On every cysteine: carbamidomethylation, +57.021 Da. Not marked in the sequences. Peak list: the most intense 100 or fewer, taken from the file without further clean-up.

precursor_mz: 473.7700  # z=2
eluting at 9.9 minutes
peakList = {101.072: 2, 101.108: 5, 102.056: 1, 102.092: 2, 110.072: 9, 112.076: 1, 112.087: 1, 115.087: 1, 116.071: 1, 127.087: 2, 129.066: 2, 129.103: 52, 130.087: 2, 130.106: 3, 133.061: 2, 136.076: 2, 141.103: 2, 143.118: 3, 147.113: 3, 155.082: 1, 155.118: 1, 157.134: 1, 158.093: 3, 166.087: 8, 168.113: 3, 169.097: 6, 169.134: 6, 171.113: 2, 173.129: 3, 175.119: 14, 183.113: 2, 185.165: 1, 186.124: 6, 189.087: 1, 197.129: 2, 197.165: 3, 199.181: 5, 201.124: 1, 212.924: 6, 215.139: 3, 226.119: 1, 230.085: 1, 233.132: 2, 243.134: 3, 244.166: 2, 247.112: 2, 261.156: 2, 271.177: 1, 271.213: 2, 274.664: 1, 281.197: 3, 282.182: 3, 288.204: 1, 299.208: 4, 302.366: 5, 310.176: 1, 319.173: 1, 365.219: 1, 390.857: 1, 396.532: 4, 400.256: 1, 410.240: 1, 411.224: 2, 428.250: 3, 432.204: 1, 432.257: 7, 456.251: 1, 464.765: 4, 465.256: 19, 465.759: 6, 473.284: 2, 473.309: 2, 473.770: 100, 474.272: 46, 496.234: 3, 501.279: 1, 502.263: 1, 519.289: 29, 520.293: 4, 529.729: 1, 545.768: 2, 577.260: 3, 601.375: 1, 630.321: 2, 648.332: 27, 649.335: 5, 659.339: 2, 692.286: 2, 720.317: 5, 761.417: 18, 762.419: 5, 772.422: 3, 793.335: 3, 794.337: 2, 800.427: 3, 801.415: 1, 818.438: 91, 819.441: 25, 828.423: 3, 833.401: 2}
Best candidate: KGLESGSIR
Probability: 0.99
Runners-up: -
Modifications: none
Calculated mass: 945.5243 Da
Bond coverage: 7 of 8
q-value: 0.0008
Order not shown by the fragments: G6-S7
Peak assignments:
* 175.119 = y1
* 288.204 = y2
* 432.257 = y4
* 519.289 = y5
* 648.332 = y6
* 761.417 = y7
* 818.438 = y8
* 186.124 = b2
* 299.208 = b3
* 428.250 = b4
* 659.339 = b7
* 772.422 = b8
* 158.093 = y1-NH3
* 271.177 = y2-NH3
* 501.279 = y5-H2O
* 502.263 = y5-NH3
* 630.321 = y6-H2O
* 800.427 = y8-H2O
* 801.415 = y8-NH3
* 168.113 = b2-H2O
* 169.097 = b2-NH3
* 281.197 = b3-H2O
* 282.182 = b3-NH3
* 410.240 = b4-H2O
* 411.224 = b4-NH3
* 101.108 = a1
* 271.213 = a3
* 400.256 = a4
* 464.765 = precursor-H2O^2
* 465.256 = precursor-NH3^2
* 473.770 = precursor^2
* 143.118 = internal-GL-CO
* 171.113 = internal-GL
* 173.129 = internal-SI-CO
* 183.113 = internal-SI-H2O
* 201.124 = internal-SI
* 215.139 = internal-LE-CO
* 243.134 = internal-LE
* 102.056 = immonium E
* 112.087 = immonium R-NH3
* 465.759 = precursor-NH3^2+i
* 474.272 = precursor^2+i
* 520.293 = y5+i
* 649.335 = y6+i
* 762.419 = y7+i
* 819.441 = y8+i

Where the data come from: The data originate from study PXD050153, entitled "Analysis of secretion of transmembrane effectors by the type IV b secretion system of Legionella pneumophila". Source organism: Legionella pneumophila. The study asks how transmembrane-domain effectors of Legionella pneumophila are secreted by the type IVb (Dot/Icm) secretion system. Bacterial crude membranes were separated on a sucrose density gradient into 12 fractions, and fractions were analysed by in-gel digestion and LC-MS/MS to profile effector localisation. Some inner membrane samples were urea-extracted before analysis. The proteins were cleaved with trypsin. How were the spectra acquired? On Q Exactive, using HCD.